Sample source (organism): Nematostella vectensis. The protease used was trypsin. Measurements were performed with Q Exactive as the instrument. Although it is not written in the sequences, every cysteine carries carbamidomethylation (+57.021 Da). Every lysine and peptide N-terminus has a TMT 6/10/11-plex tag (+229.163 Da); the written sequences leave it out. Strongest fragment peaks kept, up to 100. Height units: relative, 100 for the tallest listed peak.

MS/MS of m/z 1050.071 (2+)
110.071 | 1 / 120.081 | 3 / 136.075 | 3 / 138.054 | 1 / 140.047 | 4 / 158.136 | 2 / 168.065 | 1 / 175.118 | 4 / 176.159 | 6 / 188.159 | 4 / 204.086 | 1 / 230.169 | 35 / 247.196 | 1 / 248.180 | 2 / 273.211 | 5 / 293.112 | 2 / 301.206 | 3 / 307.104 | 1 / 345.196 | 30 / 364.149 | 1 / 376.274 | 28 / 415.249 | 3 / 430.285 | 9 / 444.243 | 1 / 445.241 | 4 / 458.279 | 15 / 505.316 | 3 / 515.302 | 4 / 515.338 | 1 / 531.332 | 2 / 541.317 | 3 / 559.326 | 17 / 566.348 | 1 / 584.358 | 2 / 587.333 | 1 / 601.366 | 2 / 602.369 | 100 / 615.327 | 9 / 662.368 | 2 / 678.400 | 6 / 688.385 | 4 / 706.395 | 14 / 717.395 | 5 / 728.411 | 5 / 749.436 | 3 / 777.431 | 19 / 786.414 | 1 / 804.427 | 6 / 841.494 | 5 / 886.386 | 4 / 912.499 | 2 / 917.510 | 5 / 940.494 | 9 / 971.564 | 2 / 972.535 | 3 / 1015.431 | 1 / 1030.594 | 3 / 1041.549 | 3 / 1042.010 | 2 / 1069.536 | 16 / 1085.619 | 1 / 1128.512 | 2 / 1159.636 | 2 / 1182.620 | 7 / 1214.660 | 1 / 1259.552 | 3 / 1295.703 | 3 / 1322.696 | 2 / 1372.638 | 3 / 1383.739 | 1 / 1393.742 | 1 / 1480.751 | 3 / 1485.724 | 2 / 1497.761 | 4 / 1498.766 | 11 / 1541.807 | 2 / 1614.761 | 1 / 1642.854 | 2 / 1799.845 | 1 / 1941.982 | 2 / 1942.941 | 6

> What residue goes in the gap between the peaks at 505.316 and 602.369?
The spacing of 97.053 matches proline (P), whose residue mass is 97.053.

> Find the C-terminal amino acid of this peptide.
That is lysine (K).

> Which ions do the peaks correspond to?
- y3, 602.369
- intact tag, 230.169
- b1, 345.196
- y1, 376.274
- b5, 777.431
- b3, 559.326
- b7, 1069.536
- b2, 458.279
- b4, 706.395
- b6, 940.494
- a2, 430.285
- b8, 1182.620
- y5, 804.427
- a4, 678.400
- y6, 917.510
- y4, 717.395
- b11, 1497.761
- b4-H2O, 688.385
- b3-H2O, 541.317
- precursor-NH3(2+), 1041.549
- y7, 1030.594
- a5, 749.436
- y2, 505.316
- immonium F, 120.081
- immonium Y, 136.075
- b9, 1295.703
- y9, 1322.696
- y3-H2O, 584.358
- a6, 912.499
- y8, 1159.636
- a3, 531.332
- internal-YE, 293.112
- y10, 1393.742
- internal-AYE, 364.149
- y5-H2O, 786.414

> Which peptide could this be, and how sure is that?
DITFAYEILSDPEK
Confidence: 0.99

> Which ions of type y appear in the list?
y1, y2, y3, y4, y5, y6, y7, y8, y9 and y10.

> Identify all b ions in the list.
b1, b2, b3, b4, b5, b6, b7, b8, b9 and b11.

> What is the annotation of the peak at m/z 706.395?
At m/z 706.395: b4, corresponding to the first 4 residues (DITF), charge 1+.

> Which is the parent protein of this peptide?
Uncharacterized protein (NEMVEDRAFT_v1g118966, A7SHV1), residues 46 to 59.